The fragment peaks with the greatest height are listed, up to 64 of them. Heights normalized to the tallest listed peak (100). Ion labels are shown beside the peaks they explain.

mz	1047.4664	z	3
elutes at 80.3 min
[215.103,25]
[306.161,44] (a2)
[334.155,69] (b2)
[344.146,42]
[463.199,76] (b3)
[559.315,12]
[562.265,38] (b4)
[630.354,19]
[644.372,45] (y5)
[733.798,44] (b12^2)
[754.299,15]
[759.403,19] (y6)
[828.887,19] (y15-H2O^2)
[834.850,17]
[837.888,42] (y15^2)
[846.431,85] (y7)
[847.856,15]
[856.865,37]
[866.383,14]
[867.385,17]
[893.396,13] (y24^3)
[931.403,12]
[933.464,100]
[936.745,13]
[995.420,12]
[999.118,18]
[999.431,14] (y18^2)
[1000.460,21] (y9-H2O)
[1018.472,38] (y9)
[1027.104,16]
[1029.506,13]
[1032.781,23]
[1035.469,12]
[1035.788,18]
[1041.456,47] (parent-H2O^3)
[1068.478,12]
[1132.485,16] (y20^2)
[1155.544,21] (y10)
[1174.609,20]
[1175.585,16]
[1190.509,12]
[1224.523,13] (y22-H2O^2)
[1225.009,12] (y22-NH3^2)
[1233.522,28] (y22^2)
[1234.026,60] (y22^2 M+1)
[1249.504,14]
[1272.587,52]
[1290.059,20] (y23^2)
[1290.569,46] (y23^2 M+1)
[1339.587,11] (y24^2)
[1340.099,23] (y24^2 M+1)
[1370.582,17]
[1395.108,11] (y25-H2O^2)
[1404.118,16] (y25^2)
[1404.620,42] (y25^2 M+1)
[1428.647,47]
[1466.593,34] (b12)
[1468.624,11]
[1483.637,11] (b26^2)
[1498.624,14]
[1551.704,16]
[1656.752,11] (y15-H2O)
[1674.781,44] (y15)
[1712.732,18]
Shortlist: {"FWEVISDEHGIDPTGTYHGDSDLQLDR, carrying a potassium ion in place of a proton (+37.956 Da) at an undetermined site": "90%"}
Protein: Tubulin beta chain (TUBB, P07437)
Taxon: Homo sapiens
Neutral mass: 3139.377 Da

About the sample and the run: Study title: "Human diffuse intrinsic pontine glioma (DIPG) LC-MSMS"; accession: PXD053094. Sample origin: Homo sapiens. Sample details: material: anti-Flag immunoprecipitate from whole-cell lysate; extract: Flag affinity pull-down, SDS-PAGE gel bands. Enzyme: trypsin. Fragmentation was carried out by HCD, with Q Exactive HF as the instrument.